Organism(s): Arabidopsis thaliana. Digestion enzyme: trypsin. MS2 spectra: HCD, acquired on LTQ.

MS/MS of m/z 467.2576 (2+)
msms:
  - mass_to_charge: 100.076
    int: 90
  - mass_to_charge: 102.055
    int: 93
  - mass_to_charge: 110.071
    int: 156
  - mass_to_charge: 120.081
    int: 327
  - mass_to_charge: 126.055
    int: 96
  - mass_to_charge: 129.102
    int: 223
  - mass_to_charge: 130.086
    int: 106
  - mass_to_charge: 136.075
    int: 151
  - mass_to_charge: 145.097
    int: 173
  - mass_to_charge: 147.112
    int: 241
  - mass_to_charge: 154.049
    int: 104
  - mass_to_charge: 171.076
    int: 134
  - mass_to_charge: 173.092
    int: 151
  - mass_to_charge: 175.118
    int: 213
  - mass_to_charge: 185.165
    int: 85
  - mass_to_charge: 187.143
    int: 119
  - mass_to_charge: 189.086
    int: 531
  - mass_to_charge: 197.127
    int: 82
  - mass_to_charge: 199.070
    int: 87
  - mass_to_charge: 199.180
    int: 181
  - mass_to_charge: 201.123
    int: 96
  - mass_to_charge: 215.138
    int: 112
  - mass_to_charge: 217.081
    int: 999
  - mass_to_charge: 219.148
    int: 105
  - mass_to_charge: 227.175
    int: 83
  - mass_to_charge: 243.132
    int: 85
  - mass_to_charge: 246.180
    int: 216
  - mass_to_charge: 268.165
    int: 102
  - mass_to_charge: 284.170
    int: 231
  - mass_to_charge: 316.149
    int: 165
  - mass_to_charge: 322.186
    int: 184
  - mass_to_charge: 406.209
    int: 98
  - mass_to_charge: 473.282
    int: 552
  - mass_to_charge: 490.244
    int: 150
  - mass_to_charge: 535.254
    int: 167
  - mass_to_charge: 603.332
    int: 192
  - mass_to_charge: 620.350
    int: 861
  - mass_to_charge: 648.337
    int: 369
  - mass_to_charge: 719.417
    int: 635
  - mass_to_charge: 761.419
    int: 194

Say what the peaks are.
y1: 147.11
y2: 246.18
y3: 406.21
y4: 535.25
y5: 648.34
y6: 761.42
b2: 173.09
y1-H2O: 129.10
y1-NH3: 130.09
b3-H2O: 268.17
a2: 145.10
imm E: 102.06

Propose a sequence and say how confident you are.
  ATILEC[+57.0215]VK (confidence 0.99)

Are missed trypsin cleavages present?
Missed sites: 0.

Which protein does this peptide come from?
AP-1 complex subunit gamma-2 (At1g60070, Q9ZUI6), residues 352 to 359 (not unique: other genes encoding it, 4).

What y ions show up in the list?
y1, y2, y3, y4, y5 and y6.

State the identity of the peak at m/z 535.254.
At m/z 535.254: y4, corresponding to the last 4 residues (ECVK), charge 1+.